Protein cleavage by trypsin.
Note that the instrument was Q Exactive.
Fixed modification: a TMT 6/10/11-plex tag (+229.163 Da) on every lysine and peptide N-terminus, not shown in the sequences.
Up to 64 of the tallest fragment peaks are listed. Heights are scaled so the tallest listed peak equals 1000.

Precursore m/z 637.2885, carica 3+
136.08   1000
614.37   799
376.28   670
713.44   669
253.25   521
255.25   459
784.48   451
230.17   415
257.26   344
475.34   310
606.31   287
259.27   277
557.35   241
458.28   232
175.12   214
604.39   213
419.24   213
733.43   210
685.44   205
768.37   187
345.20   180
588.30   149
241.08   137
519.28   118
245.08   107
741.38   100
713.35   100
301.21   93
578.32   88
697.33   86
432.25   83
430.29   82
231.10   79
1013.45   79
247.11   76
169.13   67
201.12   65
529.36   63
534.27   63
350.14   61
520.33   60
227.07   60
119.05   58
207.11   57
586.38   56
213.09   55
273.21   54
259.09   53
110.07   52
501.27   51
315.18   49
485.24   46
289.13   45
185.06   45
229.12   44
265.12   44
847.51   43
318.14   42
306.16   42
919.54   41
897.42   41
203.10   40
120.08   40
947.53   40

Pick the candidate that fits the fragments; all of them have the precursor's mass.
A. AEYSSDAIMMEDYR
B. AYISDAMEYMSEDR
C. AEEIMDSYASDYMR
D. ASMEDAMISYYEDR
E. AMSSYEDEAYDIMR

It is E, AMSSYEDEAYDIMR.

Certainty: 0.99
What each peak is: 136.08 is imm(Y), 175.12 is y_1, 230.17 is whole tag, 273.21 is a_1, 289.13 is y_2-17, 301.21 is b_1, 306.16 is y_2, 350.14 is int(AYD), 419.24 is y_3, 432.25 is b_2, 501.27 is b_3-18, 519.28 is b_3, 534.27 is y_4, 578.32 is a_4, 588.30 is b_4-18, 606.31 is b_4, 697.33 is y_5, 768.37 is y_6, 897.42 is y_7, 1013.45 is b_7